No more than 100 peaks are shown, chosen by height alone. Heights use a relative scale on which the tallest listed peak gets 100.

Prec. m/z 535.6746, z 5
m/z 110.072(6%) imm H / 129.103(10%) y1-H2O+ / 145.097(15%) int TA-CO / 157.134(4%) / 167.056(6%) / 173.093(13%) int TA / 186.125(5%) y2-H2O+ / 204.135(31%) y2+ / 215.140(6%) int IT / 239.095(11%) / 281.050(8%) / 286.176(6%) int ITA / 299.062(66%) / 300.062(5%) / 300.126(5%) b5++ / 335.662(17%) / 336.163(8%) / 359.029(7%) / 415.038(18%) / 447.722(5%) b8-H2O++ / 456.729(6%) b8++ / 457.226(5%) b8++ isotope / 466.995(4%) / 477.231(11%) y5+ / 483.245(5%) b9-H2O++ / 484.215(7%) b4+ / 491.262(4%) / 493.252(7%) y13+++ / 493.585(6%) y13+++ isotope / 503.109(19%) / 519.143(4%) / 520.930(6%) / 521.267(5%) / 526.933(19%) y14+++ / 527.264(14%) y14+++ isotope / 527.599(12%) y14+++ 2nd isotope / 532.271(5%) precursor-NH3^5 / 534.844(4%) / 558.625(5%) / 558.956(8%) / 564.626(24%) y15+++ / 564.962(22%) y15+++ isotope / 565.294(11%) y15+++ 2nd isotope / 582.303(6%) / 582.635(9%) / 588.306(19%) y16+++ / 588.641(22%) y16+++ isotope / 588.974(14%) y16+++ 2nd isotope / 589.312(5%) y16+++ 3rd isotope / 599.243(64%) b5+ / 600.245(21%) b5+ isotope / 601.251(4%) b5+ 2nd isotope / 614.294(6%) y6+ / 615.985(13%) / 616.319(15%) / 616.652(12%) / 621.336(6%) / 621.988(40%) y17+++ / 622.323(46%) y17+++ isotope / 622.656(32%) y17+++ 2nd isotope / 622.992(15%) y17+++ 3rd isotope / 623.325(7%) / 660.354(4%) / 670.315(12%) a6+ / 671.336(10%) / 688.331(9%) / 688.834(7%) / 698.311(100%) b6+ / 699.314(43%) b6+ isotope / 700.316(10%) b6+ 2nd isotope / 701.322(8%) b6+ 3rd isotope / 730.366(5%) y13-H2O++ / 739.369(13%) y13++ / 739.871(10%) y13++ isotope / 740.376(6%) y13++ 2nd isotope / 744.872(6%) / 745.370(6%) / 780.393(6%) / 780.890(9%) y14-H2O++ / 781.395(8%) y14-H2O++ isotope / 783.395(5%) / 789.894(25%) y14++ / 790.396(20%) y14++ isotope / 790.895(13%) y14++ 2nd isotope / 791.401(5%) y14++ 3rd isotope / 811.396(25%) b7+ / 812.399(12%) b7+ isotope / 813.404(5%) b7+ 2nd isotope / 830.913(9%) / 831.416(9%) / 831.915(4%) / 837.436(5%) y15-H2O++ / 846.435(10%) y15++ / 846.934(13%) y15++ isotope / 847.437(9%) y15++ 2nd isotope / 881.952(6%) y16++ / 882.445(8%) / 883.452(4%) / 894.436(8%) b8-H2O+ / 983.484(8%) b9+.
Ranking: {"(pyro)-QTDRDVITALTHRPWSLSHTGDGK": "99%"}
Chemical formula: C115H180N36O38
Calculated monoisotopic mass: 2673.3259 Da
Precursor mass error: +4.0 ppm
Matched intensity: 72%
Protein's organism: Homo sapiens
Precursor neutral mass: 2673.337 Da
Order not fixed by the main ion series: Q1-R4, H12-S18, T20-D22, G23-K24

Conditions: Material from Homo sapiens was analysed. Protease used: trypsin. The technique used to fragment the peptides was HCD.